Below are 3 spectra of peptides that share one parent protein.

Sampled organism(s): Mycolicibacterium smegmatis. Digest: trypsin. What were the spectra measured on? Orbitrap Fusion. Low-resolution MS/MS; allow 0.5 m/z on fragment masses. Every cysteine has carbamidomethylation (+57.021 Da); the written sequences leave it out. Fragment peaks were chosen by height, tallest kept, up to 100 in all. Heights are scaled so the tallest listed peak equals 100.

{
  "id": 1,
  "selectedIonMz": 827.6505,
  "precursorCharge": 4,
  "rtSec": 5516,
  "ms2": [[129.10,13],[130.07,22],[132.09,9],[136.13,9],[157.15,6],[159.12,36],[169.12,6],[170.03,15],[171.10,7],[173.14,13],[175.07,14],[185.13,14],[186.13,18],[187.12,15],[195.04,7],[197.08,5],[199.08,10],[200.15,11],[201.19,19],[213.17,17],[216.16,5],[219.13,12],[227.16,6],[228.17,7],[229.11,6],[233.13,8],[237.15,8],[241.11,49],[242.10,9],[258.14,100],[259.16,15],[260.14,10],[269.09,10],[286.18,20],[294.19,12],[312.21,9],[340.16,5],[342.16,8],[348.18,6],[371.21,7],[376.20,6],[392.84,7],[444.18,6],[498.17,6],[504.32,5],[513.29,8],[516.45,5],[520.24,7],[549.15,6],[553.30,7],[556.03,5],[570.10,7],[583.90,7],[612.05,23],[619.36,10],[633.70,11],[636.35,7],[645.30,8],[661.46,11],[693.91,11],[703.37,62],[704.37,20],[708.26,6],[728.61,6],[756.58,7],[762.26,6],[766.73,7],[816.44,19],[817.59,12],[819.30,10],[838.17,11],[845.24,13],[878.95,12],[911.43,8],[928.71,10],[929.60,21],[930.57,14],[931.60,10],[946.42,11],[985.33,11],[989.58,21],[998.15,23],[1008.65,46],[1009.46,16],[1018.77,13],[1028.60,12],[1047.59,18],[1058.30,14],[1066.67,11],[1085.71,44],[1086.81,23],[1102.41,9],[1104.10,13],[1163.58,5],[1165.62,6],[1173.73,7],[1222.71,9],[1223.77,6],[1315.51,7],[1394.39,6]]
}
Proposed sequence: WVASDDCETEHGAAAALSDVHGVLIPGGFGIR (prob. 99%)
Ions assigned:
- y1-H2O, 157.15
- immonium W, 159.12
- y3++, 173.14
- y1, 175.07
- a2, 258.14
- b2, 286.18
- b4, 444.18
- y13++, 661.46
- y7, 703.37
- y7 isotope, 704.37
- y8, 816.44
- y8 isotope, 817.59
- y16++, 819.30
- y26+++, 878.95
- y9, 929.60
- y9 isotope, 930.57
- y21++, 989.58
- y10, 1028.60
- y22++, 1058.30
- y11, 1085.71
- y11 isotope, 1086.81
- y12, 1222.71
- y12 isotope, 1223.77

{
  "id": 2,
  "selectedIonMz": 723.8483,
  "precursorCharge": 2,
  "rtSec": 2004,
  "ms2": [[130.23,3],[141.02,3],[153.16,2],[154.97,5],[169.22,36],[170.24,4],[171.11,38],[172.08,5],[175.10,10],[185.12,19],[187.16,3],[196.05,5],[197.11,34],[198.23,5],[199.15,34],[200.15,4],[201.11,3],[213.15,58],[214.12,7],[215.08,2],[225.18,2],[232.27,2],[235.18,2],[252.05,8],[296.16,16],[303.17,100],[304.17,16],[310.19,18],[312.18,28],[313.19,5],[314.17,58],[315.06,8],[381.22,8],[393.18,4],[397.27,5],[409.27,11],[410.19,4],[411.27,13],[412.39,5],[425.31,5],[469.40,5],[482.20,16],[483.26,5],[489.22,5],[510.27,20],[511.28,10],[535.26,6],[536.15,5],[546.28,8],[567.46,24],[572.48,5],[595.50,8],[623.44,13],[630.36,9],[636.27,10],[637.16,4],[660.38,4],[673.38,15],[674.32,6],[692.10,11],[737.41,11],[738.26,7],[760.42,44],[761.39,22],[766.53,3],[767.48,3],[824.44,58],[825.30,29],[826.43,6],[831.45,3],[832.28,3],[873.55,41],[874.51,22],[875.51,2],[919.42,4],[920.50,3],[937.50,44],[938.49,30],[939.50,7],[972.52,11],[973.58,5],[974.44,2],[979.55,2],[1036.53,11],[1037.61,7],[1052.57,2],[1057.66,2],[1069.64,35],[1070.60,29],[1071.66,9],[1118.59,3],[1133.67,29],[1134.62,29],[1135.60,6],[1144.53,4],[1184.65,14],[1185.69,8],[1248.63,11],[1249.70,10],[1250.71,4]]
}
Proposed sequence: TPDPVISTM[Oxidation]ADQR (prob. 99%)
Ions assigned:
- a2, 171.11
- y1, 175.10
- b2, 199.15
- b3-H2O, 296.16
- y2, 303.17
- b3, 314.17
- b4-H2O, 393.18
- b4, 411.27
- y8++, 469.40
- a5, 482.20
- y4, 489.22
- b5, 510.27
- y10++, 567.46
- b6, 623.44
- y5, 636.27
- y5 isotope, 637.16
- y12++, 673.38
- y6, 737.41
- y7, 824.44
- y7 isotope, 825.30
- y8-H2O, 919.42
- y8, 937.50
- y8 isotope, 938.49
- y9, 1036.53
- y9 isotope, 1037.61
- y10, 1133.67
- b11, 1144.53
- y11, 1248.63
- y11 isotope, 1249.70

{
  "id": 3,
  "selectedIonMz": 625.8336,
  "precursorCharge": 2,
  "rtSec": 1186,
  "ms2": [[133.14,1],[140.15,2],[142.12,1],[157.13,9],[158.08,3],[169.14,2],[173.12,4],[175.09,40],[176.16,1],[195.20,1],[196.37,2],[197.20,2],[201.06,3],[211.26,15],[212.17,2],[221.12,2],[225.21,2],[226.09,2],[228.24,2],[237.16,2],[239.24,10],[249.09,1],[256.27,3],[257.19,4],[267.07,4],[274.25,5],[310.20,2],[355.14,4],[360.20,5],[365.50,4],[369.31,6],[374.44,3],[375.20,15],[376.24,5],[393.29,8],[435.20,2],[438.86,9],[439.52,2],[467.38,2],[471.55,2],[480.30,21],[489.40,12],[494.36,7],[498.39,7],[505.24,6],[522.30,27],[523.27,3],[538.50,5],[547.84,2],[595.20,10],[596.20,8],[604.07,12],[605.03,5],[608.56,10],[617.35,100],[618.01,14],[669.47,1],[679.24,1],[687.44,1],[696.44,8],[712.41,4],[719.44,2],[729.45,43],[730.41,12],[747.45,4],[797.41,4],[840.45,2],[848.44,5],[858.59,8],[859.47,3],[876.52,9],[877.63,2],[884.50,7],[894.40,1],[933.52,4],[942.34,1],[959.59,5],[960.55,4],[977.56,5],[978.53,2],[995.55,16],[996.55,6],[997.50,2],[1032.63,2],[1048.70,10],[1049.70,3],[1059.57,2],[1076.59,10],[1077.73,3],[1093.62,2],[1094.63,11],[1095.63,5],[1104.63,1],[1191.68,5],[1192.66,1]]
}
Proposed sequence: RVHEPQETVR (prob. 99%)
Ions assigned:
- y1-H2O, 157.13
- y1, 175.09
- a2, 228.24
- b2-NH3, 239.24
- y2-NH3, 257.19
- y2, 274.25
- y3 or b3-H2O, 375.20
- b3, 393.29
- b7++, 438.86
- b8++ or y8-H2O++, 489.40
- a4, 494.36
- y8++, 498.39
- b4-NH3, 505.24
- b4, 522.30
- b4 isotope, 523.27
- y9++, 547.84
- y6-NH3, 712.41
- a6, 719.44
- y6, 729.45
- b6, 747.45
- y7-H2O, 840.45
- b7, 876.52
- b7 isotope, 877.63
- b8-H2O, 959.59
- y8, 995.55
- y8 isotope, 996.55
- b9-NH3, 1059.57
- b9, 1076.59
- b9 isotope, 1077.73
- y9, 1094.63
- y9 isotope, 1095.63

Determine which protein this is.
CTP synthase (pyrG, A0QYQ7).

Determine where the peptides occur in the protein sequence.
RVHEPQETVR (297-306), WVASDDCETEHGAAAALSDVHGVLIPGGFGIR (342-373), TPDPVISTMADQR (424-436).

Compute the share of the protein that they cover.
Covered residues: 55/590 (9%).